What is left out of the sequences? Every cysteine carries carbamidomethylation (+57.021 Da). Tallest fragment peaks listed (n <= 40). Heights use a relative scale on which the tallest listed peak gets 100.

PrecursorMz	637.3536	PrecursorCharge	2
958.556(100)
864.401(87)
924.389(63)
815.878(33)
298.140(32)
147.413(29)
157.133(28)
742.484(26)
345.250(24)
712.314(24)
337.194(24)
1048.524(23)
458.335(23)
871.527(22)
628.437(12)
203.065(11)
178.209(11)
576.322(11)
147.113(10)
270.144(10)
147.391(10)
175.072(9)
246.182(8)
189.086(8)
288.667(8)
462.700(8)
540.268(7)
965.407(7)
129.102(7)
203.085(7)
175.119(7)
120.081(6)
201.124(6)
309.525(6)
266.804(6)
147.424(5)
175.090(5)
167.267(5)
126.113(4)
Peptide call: DSLSENGIIVVK (prob. 0.99)
Elemental formula: C55H96N14O20
Theoretical neutral mass: 1272.6925 Da
Intensity explained: 39%
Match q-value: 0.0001
Measured neutral mass: 1272.693 Da
Residues whose order the peaks leave open: D1-S2, G7-I8
Matched peaks: 129.102 is y1-H2O | 147.113 is y1 | 175.072 is a2 | 203.065 is b2 | 246.182 is y2 | 298.140 is b3-H2O | 345.250 is y3 | 458.335 is y4 | 628.437 is y6 | 742.484 is y7 | 871.527 is y8 | 958.556 is y9

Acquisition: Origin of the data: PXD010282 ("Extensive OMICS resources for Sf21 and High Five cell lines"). Organisms in this study: Spodoptera frugiperda and Trichoplusia ni. Sample details: strain: High Five; material: cells; extract: tryptic peptides, high pH reversed-phase prefractionated; method: MaxQuant Andromeda peak list, HCD FTMS. Proteins were digested with trypsin. Peaks come from MaxQuant's processed lists, in which most multiply charged fragments are given as 1+.